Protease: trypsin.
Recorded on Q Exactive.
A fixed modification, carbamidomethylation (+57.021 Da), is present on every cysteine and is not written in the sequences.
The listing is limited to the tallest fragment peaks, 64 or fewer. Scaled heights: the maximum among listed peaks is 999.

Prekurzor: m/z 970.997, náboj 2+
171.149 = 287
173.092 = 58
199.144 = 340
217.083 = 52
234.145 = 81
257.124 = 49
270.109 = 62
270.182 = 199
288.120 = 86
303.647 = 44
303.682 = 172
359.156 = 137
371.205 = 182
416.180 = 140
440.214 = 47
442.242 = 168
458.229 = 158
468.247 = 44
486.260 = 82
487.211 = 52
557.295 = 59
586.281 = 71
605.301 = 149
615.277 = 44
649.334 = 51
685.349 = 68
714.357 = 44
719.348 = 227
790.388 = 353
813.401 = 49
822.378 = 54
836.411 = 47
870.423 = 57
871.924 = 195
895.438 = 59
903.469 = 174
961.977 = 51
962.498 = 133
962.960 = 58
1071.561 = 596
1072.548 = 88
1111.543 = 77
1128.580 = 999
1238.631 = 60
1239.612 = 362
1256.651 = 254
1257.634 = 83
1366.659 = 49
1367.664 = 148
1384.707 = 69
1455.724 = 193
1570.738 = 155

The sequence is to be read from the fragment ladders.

A precursor at m/z 970.997 with charge 2+ means a neutral mass of 1939.979 Da.

Starting from water plus a proton (19.018), the y series reads from the C-terminus:
y2 234.145: +215.127 = a gap, perhaps K + S
y3 371.205: +137.060 = H
y4 442.242: +71.037 = A
y5 605.301: +163.059 = Y
y6 719.348: +114.047 = N
y7 790.388: +71.040 = A
y8 903.469: +113.081 = L/I
y10 1071.561: +168.092 = a gap, perhaps A + P
y11 1128.580: +57.019 = G
y12 1256.651: +128.071 = Q
y13 1384.707: +128.056 = Q
Whole peptide (MH+) minus the last y ion: 556.28 = an unassigned stretch

b-ion series, N-terminus onward, starting at 1.007 (a proton):
b2 199.144: +198.137 = possibly V + V
b3 270.182: +71.038 = A
b5 486.260: +216.078 = a gap, perhaps D + T, or E + S
b6 557.295: +71.035 = A
b7 685.349: +128.054 = Q
b8 813.401: +128.052 = Q
b9 870.423: +57.022 = G

Result: <gap 198.137>A<gap 216.078>AQQG<gap 168.092>LANYAH<gap 215.127>, incomplete where a mass is shown. Leu and Ile weigh the same, so both are written L.

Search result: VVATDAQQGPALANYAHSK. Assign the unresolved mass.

- VV: calculated 198.137, observed 198.137
- TD: calculated 216.075, observed 216.078
- PA: calculated 168.090, observed 168.092
- SK: calculated 215.127, observed 215.127
Whole peptide: calculated 1939.975 Da, measured 1939.979.

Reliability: confident, 99%
Assignments: 234.145 y2, 371.205 y3, 442.242 y4, 605.301 y5, 719.348 y6, 790.388 y7, 903.469 y8, 1071.561 y10, 1128.580 y11, 1256.651 y12, 1384.707 y13, 1455.724 y14, 1570.738 y15, 836.411 y16^2, 871.924 y17^2, 199.144 b2, 270.182 b3, 486.260 b5, 557.295 b6, 685.349 b7, 813.401 b8, 870.423 b9, 1111.543 y11-NH3, 1238.631 y12-H2O, 1239.612 y12-NH3, 1367.664 y13-NH3, 468.247 b5-H2O, 171.149 a2, 961.977 prec-H2O^2, 962.498 prec-NH3^2, 173.092 int AT, 217.083 int TD, 257.124 int QQ, 270.109 int ATD-H2O, 288.120 int ATD, 359.156 int ATDA, 416.180 int TDAQ